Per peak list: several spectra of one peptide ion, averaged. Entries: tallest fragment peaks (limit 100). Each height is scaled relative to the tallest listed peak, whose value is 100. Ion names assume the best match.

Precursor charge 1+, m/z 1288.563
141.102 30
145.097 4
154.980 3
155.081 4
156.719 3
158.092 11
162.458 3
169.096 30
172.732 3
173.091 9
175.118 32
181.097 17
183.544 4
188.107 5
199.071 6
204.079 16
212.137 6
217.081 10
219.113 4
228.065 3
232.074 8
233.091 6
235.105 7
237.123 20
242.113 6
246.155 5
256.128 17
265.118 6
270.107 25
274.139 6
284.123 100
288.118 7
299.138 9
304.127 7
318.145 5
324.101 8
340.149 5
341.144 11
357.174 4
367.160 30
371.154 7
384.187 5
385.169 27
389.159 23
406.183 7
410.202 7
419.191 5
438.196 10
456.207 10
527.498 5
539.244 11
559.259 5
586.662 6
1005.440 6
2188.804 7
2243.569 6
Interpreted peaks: [(284.123, "b3"), (175.118, "y1"), (141.102, "a2"), (169.096, "b2"), (385.169, "b4"), (270.107, "internal ADT-18"), (389.159, "internal DTAT"), (237.123, "internal TY-28"), (256.128, "a3"), (204.079, "internal C(+57.02)A-28"), (539.244, "b6-18"), (217.081, "internal DT"), (456.207, "b5"), (438.196, "b5-18"), (173.091, "internal TA"), (232.074, "internal C(+57.02)A"), (324.101, "internal YC(+57.02)"), (288.118, "internal ADT"), (406.183, "y3"), (265.118, "internal TY"), (1005.440, "y8"), (199.071, "internal DT-18"), (274.139, "internal TAT"), (246.155, "y2"), (357.174, "a4"), (145.097, "internal TA-28"), (155.081, "internal TA-18")]
Likeliest peptide: PADTATYYC(+57.02)AR
How sure: 99%
Molecular formula: C55H81N15O19S; Share of listed intensity explained: 69%; Order taken from the database: P1-A2, T6-Y8

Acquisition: Tandem mass spectra were obtained by HCD.